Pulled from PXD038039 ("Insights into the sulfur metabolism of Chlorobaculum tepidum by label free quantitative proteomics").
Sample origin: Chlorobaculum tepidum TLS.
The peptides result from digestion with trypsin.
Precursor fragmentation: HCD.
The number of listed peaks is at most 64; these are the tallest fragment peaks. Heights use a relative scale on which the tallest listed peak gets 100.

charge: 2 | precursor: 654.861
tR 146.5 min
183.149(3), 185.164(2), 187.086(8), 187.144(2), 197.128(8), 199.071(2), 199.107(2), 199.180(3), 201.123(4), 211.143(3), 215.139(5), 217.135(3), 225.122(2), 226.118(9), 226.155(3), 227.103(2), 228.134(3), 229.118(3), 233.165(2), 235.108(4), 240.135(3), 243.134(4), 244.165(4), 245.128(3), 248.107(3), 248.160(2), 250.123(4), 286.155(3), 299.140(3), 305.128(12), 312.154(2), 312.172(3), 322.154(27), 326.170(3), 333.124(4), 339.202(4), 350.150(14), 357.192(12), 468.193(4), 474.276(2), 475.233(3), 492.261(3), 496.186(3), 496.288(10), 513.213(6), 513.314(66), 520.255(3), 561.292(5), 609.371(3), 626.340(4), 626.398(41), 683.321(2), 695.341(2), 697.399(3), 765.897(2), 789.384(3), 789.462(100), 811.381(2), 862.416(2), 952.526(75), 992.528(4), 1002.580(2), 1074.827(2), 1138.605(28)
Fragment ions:
513.314,y4
626.398,y5
789.462,y6
952.526,y7
1138.605,y8
357.192,b3
520.255,b4
683.321,b5
496.288,y4-17
609.371,y5-17
561.292,y8-17^2
492.261,a4
183.149,LP-28 internal
211.143,LP internal
226.118,PQ internal
286.155,VW internal
322.154,WY-28 internal
339.202,LPQ internal
350.150,WY internal
513.213,WYY internal
Best hit: AVWYYLPQIR
Confidence: 0.99
Theoretical neutral mass: 1307.7026 Da; Intensity explained: 74%; Bond coverage: 5 of 9; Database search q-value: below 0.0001; Precursor neutral mass: 1307.707 Da